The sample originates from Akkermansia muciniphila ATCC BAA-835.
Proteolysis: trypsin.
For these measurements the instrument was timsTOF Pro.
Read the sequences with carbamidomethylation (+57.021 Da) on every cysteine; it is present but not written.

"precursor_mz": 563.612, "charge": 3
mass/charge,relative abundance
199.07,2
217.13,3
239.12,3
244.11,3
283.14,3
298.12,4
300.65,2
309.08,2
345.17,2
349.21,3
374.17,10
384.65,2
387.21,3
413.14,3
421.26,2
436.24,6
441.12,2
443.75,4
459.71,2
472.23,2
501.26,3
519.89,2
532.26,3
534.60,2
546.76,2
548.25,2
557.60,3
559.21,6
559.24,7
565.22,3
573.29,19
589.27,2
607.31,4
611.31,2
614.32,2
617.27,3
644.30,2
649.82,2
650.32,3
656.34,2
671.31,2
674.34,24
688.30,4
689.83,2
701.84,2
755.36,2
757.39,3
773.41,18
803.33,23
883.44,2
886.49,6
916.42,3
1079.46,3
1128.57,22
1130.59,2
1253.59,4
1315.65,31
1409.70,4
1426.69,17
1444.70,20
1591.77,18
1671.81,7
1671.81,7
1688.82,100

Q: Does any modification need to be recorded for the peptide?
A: Nope.

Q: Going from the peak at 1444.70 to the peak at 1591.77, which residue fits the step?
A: A residue mass of 147.07, that of phenylalanine (F), matches the observed gap of 147.07.

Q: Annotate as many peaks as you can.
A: 349.21 -> y3; 436.24 -> y4; 573.29 -> y5; 674.34 -> y6; 773.41 -> y7; 387.21 -> y7²⁺; 886.49 -> y8; 443.75 -> y8²⁺; 501.26 -> y9²⁺; 1315.65 -> y12; 1444.70 -> y13; 1591.77 -> y14; 374.17 -> b3; 617.27 -> b5; 688.30 -> b6; 803.33 -> b7; 916.42 -> b8; 1253.59 -> b11; 649.82 -> y12-NH3²⁺; 1426.69 -> y13-H2O; 217.13 -> a2; 1688.82 -> parent; 650.32 -> y12-NH3²⁺ M+1

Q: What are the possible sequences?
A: PFEWGADIVTHSTTK
Estimated confidence: very high, 99%

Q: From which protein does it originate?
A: O-acetylhomoserine/O-acetylserine sulfhydrylase (Amuc_0790, B2UQ89), residues 198 to 212.

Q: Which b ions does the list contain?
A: b3, b5, b6, b7, b8 and b11.

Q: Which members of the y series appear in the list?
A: y3, y4, y5, y6, y7, y8, y9, y12, y13 and y14.